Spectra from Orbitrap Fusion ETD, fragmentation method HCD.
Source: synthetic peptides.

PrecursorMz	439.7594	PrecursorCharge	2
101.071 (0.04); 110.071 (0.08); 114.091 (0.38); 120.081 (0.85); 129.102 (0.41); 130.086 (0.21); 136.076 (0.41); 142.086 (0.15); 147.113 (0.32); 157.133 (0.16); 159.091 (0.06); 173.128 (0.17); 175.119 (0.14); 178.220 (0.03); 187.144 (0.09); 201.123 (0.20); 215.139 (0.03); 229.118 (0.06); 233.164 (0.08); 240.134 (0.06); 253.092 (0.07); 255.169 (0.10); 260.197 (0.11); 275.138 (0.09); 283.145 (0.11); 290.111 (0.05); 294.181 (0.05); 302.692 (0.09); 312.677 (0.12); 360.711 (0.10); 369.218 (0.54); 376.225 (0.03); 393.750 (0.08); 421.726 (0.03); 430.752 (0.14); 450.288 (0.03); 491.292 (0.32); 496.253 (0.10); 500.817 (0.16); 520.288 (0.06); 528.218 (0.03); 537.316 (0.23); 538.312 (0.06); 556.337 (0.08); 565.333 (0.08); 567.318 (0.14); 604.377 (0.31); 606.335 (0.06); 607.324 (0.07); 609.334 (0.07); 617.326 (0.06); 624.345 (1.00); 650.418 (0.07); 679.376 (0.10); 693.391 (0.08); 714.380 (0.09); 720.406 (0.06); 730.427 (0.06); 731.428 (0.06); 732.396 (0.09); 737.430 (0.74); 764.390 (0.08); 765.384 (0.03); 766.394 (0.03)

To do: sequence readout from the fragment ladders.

At charge 2+, a precursor m/z of 439.7594 gives a neutral mass of 877.504 Da.

y series, read from the C-terminus, starting from water plus a proton (19.018):
y1 147.113: +128.095 = K
y2 294.181: +147.068 = F
y4 537.316: +243.135 = a gap that could be D + K, or R + S
y5 624.345: +87.029 = S
y6 737.430: +113.085 = L/I
From the final y ion to the full peptide (MH+): 141.08 = V with the terminal +42.01

b ions in order from the N-terminus, measured from a proton (1.007):
b1 142.086: +141.079 = V with the terminal +42.01
b2 255.169: +113.083 = L/I
b? 732.396: +477.227 = a gap of unknown composition
From the last b ion to the whole peptide (MH+ - H2O): 128.10 = K

So far the sequence reads [Acetyl]-VLS(243.135 Da)FK, with masses in place of the unread parts. Any L could be I.

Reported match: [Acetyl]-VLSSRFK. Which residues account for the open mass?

243.135 Da is SR, whose residues add up to 243.133.
Its calculated mass is 877.502 Da, and the precursor gives 877.504.

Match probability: 85%
Peak identities:
114.091  a1
120.081  Imm-F
129.102  y1-H2O
130.086  y1-NH3
142.086  b1
147.113  y1
173.128  int LS-CO
201.123  int LS
255.169  b2
294.181  y2
312.677  y5++
369.218  y6++
430.752  precursor-H2O++
520.288  y4-NH3
537.316  y4
606.335  y5-H2O
607.324  y5-NH3
624.345  y5
720.406  y6-NH3
732.396  b6
737.430  y6